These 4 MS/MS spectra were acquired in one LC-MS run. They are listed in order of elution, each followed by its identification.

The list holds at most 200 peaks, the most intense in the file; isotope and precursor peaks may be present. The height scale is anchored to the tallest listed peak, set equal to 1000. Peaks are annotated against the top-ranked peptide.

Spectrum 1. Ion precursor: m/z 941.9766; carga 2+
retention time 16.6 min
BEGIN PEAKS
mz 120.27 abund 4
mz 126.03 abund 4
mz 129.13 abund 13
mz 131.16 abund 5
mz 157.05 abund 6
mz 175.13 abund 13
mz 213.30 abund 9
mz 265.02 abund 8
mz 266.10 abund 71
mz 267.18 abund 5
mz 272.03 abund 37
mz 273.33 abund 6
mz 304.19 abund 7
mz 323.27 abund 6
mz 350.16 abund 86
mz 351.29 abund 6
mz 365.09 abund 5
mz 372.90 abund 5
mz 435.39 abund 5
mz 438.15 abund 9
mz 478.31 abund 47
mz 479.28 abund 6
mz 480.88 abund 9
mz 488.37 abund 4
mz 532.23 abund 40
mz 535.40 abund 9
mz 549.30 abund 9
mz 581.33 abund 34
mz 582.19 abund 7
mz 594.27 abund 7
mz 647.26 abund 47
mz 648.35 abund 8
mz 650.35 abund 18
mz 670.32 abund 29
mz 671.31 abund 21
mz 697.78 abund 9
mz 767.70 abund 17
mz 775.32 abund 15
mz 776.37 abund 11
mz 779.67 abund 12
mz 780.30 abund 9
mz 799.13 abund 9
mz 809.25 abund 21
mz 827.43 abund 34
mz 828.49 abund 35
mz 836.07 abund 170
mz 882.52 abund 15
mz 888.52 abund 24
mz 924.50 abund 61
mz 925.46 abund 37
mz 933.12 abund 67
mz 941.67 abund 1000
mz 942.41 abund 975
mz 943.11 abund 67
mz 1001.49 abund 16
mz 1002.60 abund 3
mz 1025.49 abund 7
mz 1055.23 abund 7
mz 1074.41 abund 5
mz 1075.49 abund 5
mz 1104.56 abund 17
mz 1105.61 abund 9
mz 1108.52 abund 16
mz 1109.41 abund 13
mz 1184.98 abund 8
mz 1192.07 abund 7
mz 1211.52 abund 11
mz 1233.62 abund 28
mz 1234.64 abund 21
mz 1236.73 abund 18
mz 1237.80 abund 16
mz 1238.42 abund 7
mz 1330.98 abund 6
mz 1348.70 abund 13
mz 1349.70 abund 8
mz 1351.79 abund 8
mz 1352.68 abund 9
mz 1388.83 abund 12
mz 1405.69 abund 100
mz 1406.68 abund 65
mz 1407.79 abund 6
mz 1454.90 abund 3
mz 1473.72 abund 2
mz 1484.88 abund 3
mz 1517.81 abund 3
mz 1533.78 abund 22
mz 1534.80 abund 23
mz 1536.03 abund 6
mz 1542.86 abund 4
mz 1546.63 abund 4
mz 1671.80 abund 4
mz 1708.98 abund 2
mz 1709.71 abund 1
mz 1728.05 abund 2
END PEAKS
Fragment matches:
175.13: y1
304.19: y2
532.23: y4
647.26: y5
775.32: y6
888.52: y7
1001.49: y8
1104.56: y9
1233.62: y10
1348.70: y11
1405.69: y12
1533.78: y13
767.70: y13++
836.07: y14++
213.30: b2
350.16: b3
478.31: b4
535.40: b5
650.35: b6
882.52: b8
1108.52: b10
1236.73: b11
1351.79: b12
1708.98: b15
157.05: y1-H2O
933.12: p-H2O++
351.29: b3 M+1
479.28: b4 M+1
648.35: y5 M+1
1002.60: y8 M+1
1105.61: y9 M+1
1109.41: b10 M+1
1234.64: y10 M+1
1237.80: b11 M+1
1349.70: y11 M+1
1406.68: y12 M+1
1534.80: y13 M+1
Call: IVHKGDECILKDNNER - 90%

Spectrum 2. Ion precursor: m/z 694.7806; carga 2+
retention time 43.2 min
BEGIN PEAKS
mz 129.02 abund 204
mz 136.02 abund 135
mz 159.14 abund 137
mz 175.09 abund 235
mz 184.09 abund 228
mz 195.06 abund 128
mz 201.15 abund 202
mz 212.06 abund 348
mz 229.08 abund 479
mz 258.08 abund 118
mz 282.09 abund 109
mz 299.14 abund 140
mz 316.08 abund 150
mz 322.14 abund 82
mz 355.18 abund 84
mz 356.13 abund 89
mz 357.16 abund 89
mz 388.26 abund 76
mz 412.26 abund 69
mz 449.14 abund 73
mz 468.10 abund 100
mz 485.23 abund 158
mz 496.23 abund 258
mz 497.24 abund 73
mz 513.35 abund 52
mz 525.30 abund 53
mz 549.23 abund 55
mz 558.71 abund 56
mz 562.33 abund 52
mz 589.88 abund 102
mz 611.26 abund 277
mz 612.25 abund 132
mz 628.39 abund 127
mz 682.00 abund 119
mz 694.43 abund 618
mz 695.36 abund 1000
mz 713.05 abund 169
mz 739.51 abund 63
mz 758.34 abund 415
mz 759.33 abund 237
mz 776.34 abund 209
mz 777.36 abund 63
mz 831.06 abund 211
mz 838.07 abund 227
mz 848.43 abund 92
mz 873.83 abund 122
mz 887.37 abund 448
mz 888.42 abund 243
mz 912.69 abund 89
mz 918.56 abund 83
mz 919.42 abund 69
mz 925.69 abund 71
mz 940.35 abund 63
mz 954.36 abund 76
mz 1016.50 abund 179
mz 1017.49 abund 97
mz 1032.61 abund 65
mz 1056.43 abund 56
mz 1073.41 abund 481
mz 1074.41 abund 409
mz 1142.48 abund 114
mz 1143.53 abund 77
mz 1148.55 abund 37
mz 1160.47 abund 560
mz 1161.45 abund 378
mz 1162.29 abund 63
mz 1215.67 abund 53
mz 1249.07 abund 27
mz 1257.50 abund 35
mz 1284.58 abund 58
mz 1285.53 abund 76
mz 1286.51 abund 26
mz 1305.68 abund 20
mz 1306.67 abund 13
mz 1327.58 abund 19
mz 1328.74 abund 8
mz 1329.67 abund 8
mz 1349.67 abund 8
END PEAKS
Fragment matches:
175.09: y1
322.14: y2
496.23: y4
611.26: y5
758.34: y6
887.37: y7
1016.50: y8
1073.41: y9
1160.47: y10
229.08: b2
316.08: b3
1056.43: y9-NH3
1142.48: y10-H2O
1257.50: y11-NH3
212.06: b2-NH3
299.14: b3-NH3
355.18: b4-H2O
356.13: b4-NH3
485.23: b5-NH3
201.15: a2
497.24: y4 M+1
612.25: y5 M+1
759.33: y6 M+1
888.42: y7 M+1
1017.49: y8 M+1
1074.41: y9 M+1
1161.45: y10 M+1
Call: NNSGEEFDCAFR - 90%

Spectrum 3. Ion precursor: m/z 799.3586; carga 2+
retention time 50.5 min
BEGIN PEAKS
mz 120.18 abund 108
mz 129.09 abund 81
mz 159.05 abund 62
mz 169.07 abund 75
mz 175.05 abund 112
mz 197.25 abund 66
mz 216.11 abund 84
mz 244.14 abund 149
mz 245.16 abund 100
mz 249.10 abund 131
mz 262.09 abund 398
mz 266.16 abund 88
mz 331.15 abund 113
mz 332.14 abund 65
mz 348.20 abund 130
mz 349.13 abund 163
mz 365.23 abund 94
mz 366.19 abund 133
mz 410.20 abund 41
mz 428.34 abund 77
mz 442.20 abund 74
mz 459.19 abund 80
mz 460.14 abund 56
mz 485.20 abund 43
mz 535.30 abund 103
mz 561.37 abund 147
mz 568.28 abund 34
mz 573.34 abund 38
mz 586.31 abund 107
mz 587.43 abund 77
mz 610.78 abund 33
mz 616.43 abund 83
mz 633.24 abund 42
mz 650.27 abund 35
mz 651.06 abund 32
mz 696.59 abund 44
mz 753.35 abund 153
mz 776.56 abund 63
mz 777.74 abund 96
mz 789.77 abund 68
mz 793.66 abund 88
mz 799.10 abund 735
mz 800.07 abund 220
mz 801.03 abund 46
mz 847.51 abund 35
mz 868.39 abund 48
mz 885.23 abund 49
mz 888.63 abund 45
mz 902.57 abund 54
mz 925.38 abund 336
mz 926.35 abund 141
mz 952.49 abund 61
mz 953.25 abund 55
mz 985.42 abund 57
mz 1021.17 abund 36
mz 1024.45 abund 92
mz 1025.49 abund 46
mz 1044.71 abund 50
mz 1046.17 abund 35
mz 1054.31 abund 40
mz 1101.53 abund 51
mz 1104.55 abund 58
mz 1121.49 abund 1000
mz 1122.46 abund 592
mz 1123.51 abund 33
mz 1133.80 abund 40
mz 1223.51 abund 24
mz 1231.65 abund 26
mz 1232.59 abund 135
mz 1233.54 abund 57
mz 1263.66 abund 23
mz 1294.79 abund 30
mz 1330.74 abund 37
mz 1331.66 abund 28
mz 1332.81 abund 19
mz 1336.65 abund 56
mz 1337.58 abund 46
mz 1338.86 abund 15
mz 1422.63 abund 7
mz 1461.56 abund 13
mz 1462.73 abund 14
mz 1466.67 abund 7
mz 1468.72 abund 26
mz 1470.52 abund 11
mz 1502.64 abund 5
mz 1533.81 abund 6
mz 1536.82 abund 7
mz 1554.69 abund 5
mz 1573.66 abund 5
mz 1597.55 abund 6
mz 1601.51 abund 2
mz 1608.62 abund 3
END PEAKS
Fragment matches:
175.05: y1
535.30: y4
650.27: y5
753.35: y6
868.39: y7
925.38: y8
1024.45: y9
1121.49: y10
561.37: y10++
1336.65: y12
262.09: b2
349.13: b3
633.24: y5-NH3
1104.55: y10-NH3
1231.65: y11-H2O
1232.59: y11-NH3
616.43: y11-H2O++
244.14: b2-H2O
331.15: b3-H2O
459.19: b4-H2O
926.35: y8 M+1
1025.49: y9 M+1
1122.46: y10 M+1
1233.54: y11-NH3 M+1
1337.58: y12 M+1
Call: FNSQPVGDCDFNVR - 90%

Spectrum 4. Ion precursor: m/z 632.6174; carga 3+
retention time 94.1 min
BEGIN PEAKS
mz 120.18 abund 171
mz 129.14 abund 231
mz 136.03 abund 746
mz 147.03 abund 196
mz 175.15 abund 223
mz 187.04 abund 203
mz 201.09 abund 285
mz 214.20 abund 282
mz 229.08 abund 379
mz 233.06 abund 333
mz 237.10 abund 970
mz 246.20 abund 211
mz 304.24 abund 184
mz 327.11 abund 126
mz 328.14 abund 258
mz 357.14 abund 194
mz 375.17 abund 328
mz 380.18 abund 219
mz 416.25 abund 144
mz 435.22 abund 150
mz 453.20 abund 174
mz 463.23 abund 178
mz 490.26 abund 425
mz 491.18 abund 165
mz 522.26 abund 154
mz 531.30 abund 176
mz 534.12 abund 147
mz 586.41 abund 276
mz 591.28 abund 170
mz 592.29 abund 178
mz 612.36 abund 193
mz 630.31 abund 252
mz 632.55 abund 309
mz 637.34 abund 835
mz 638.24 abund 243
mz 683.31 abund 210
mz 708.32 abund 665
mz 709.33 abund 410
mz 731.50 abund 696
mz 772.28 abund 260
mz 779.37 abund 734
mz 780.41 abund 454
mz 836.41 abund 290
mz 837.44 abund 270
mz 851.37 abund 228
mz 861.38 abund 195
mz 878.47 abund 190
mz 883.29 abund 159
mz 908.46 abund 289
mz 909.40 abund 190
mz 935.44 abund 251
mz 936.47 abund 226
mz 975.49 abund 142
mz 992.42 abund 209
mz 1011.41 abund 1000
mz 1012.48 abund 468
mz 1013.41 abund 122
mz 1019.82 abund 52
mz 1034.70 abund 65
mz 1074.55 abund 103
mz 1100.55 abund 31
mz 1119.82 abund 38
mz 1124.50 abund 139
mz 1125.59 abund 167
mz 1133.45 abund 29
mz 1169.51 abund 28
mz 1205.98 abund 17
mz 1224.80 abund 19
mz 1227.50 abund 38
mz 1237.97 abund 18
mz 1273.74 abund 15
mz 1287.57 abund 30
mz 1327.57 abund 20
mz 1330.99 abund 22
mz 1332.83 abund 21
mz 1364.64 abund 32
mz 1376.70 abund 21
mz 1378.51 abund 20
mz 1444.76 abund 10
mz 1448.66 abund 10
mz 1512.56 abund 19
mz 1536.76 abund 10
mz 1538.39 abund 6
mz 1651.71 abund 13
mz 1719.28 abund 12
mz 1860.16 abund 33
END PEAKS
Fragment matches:
147.03: y1
246.20: y2
375.17: y3
490.26: y4
637.34: y5
708.32: y6
779.37: y7
908.46: y8
1011.41: y9
1124.50: y10
1287.57: y11
380.18: b3
522.26: b5
772.28: b7
630.31: b12++
129.14: y1-H2O
229.08: y2-NH3
357.14: y3-H2O
591.28: b6-H2O
237.10: a2
120.18: Imm-F
136.03: Imm-Y
491.18: y4 M+1
638.24: y5 M+1
780.41: y7 M+1
909.40: y8 M+1
1012.48: y9 M+1
Call: TYDAASYICEAAFDEVK - 90%

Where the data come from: Taxonomy: Homo sapiens. The study asks whether the two splice isoforms of CDC42, the ubiquitous (CDC42u) and the brain isoform (CDC42b), bind different partners. GFP-tagged constitutively active forms of each isoform, and a GFP-only control, were expressed in HEK cells and pulled down with GFP-Trap beads. Co-precipitated proteins were identified by LC-MS/MS with 4 replicates per condition. Sample details: strain: HEK; material: cell lysate; extract: GFP-Trap immunoprecipitation, on-bead trypsin/LysC digest; time: 2 days after transfection. The peptides result from digestion with trypsin. MS2 spectra: HCD, acquired on Orbitrap Fusion. Low-resolution MS/MS; allow 0.5 m/z on fragment masses.